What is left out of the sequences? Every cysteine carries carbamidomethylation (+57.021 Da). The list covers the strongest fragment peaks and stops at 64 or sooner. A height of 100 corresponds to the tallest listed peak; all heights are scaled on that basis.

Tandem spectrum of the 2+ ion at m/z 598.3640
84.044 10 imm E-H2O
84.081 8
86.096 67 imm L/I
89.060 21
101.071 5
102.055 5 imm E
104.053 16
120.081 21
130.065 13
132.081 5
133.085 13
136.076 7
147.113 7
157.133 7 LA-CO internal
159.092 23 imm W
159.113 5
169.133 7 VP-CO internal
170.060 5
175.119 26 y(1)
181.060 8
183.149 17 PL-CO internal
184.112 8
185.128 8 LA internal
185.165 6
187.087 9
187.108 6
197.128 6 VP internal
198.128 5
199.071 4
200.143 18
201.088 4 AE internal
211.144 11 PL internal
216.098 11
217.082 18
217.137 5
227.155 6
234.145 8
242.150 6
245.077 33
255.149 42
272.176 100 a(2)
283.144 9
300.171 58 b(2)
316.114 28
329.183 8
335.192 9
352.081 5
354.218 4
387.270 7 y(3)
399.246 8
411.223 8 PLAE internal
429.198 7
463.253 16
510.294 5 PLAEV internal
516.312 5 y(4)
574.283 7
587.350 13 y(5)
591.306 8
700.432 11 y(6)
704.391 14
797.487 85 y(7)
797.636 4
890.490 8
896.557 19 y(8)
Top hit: WLVPLAEVLR
Confidence in the match: 99%
Alternatives: -
Mods: none
Chemical formula: C58H94N14O13
Theoretical neutral mass: 1194.7125 Da
Precursor mass error: +0.8 ppm
Matched intensity: 53%
Cleavages seen: 7 of 9
Neutral mass: 1194.713 Da
Order not fixed by the main ion series: W1-L2, V8-L9

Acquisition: Proteolytic enzyme: trypsin. Instrument: Q Exactive, HCD.